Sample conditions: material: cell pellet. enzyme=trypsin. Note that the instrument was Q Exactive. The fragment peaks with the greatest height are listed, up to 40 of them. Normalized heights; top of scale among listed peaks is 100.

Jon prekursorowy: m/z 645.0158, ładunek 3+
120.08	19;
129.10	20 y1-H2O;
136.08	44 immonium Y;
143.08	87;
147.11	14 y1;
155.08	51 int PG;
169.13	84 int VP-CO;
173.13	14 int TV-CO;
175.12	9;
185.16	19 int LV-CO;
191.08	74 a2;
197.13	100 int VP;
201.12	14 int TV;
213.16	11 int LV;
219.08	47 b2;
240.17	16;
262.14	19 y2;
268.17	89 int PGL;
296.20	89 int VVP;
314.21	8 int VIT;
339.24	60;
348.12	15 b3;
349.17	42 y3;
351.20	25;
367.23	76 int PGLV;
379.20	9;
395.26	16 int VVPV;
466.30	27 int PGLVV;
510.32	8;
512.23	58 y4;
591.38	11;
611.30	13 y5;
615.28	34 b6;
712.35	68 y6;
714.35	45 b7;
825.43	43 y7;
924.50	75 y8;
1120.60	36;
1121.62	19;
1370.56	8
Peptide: SMEPGLVVPVVITVYSDK 0.99
Molecular formula: C88H145N19O27S
Monoisotopic mass: 1932.0278 Da
Cleavages seen: 12 of 17
Protein: Large ribosomal subunit protein uL11 (rplK, A0AA87NRU7)
Position in protein: 49-66
Order taken from the database: S1-M2, P4-L6, V8-V10